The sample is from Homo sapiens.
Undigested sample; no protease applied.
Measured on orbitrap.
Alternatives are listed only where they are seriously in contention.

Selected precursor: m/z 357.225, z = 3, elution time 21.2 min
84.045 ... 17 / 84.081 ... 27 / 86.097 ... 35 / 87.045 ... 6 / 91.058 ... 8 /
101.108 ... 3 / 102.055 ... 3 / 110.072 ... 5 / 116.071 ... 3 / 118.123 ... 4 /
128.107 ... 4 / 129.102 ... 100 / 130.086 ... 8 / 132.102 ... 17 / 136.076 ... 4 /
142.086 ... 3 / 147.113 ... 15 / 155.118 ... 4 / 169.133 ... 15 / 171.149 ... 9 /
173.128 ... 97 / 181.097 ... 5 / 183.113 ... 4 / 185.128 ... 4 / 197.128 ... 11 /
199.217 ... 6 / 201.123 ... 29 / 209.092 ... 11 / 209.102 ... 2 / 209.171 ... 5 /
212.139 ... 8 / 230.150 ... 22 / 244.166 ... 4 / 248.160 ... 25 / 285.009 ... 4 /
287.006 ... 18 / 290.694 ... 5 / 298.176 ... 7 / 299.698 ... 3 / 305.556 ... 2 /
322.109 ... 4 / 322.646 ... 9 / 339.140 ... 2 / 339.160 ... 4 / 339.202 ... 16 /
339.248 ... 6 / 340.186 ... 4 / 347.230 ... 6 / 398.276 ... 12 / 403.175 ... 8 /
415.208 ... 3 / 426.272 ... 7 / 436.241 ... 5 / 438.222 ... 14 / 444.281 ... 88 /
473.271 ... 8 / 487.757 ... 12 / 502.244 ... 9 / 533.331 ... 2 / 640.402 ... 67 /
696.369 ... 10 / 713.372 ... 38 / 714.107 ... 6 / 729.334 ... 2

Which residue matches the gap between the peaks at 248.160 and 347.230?
The step is 99.070; valine (V) has residue mass 99.068 and matches it.

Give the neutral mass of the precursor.
1068.653 Da. Working: subtract the proton mass 1.00728 from the m/z, then multiply by 3.

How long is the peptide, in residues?
10 amino acid residues.

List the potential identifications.
  TVTKPVPVTK (99%)

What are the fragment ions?
147.113 (y1), 248.160 (y2), 347.230 (y3), 444.281 (y4), 640.402 (y6), 201.123 (b2), 129.102 (y1-H2O), 130.086 (y1-NH3), 230.150 (y2-H2O), 116.071 (y2-NH3 2+), 426.272 (y4-H2O), 183.113 (b2-H2O), 173.128 (a2), 169.133 (internal PV-CO), 197.128 (internal PV), 298.176 (internal PVT), 84.081 (Imm-K-NH3), 101.108 (Imm-K)

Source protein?
Zinc finger protein 512B (ZNF512B, Q96KM6), residues 283 to 292.

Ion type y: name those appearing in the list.
y1, y2, y3, y4 and y6.